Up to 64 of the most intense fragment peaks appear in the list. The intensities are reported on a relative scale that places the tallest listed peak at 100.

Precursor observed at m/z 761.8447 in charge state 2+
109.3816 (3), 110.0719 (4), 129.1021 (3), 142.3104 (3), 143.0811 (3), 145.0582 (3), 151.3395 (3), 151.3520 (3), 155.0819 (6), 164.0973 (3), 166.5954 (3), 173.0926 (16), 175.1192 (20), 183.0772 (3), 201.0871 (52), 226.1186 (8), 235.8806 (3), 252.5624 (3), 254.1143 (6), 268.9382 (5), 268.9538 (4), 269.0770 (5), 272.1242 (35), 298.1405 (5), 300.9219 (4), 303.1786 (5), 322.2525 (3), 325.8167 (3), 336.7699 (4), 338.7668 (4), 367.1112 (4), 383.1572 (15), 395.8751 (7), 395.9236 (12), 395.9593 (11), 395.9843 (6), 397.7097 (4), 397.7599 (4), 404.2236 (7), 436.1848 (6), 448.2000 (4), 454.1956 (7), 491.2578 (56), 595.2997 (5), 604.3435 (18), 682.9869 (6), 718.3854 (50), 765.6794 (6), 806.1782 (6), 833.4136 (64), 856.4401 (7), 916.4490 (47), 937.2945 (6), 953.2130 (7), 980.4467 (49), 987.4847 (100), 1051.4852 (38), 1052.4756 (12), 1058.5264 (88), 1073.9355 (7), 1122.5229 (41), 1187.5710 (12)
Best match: EAAEAAM(+15.99)DNISTQR [0.99]
Molecular formula: C59H99N19O26S | Calculated mass: 1521.6729 Da | Bond coverage: 12 of 13 | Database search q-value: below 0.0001 | Measured neutral mass: 1521.675 Da | Residues whose order the peaks leave open: E1-A2
Assigned peaks: AA internal 143.0811 | a2 173.0926 | y1 175.1192 | b2-H2O 183.0772 | b2 201.0871 | b3-H2O 254.1143 | b3 272.1242 | y2 303.1786 | b4-H2O 383.1572 | y3 404.2236 | b5-H2O 454.1956 | y4 491.2578 | y5 604.3435 | y6 718.3854 | y7 833.4136 | y8-CH4SO 916.4490 | y8 980.4467 | y9-CH4SO 987.4847 | y9 1051.4852 | y10-CH4SO 1058.5264 | y10 1122.5229 | y11-CH4SO 1187.5710

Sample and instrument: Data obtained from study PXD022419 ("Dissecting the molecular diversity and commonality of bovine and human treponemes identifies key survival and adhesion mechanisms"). Experimental condition: organism: Treponema phagedenis; material: cell pellet. The enzyme used for digestion was trypsin. Instrument | Q Exactive.